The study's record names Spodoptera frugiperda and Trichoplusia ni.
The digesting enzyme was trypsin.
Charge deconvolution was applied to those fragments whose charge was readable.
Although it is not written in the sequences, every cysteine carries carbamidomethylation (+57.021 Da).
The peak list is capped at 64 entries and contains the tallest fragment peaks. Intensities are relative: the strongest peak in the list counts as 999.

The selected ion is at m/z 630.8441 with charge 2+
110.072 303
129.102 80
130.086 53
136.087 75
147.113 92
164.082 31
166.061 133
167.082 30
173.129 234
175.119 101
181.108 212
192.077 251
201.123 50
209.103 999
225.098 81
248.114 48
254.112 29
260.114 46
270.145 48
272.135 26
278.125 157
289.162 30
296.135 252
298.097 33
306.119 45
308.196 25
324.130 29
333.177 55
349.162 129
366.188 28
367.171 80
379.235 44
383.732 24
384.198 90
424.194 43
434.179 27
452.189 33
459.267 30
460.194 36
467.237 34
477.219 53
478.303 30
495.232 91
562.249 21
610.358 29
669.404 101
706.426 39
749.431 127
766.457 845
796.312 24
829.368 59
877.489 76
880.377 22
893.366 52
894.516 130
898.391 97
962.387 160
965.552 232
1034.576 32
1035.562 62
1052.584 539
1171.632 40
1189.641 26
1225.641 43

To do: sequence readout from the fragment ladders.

The precursor's neutral mass is 1259.674 Da, given m/z 630.8441 and charge 2+.

From the C-terminus, the y series, with water plus one proton (19.018) as its origin:
y1 175.119: +156.101 = R
y2 289.162: +114.043 = N
y4 459.267: +170.105 = tentatively A + V, or G + L/I, order unknown
y6 669.404: +210.137 = tentatively L/I + P, order unknown
y7 766.457: +97.053 = P
y8 894.516: +128.059 = Q
y9 965.552: +71.036 = A
y10 1052.584: +87.032 = S
y11 1189.641: +137.057 = H
Final y -> MH+: 71.04 = A

b ions read from the N-terminal end; the starting point is a proton (1.007):
b2 209.103: +208.096 = tentatively A + H, order unknown
b3 296.135: +87.032 = S
b4 367.171: +71.036 = A
b5 495.232: +128.061 = Q

The steps fix AHSAQP(210.137 Da)(170.105 Da)NR, where a mass stands for residues that they leave open.

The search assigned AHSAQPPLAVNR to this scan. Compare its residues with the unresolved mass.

210.137 Da is PL, whose residues add up to 210.137.
170.105 Da is AV, whose residues add up to 170.106.
Whole peptide: calculated 1259.673 Da, measured 1259.674.

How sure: 99%
Peak identities: 110.072 (Imm-H), 175.119 (y1), 181.108 (a2), 209.103 (b2), 225.098 (HS internal), 272.135 (y2-NH3), 278.125 (b3-H2O), 289.162 (y2), 296.135 (b3), 308.196 (PPL internal), 349.162 (b4-H2O), 367.171 (b4), 379.235 (PPLA internal), 383.732 (y7(2+)), 424.194 (HSAQ internal), 459.267 (y4), 467.237 (a5), 477.219 (b5-H2O), 478.303 (PPLAV internal), 495.232 (b5), 669.404 (y6), 749.431 (y7-NH3), 766.457 (y7), 877.489 (y8-NH3), 894.516 (y8), 965.552 (y9), 1034.576 (y10-H2O), 1035.562 (y10-NH3), 1052.584 (y10), 1171.632 (y11-H2O), 1189.641 (y11)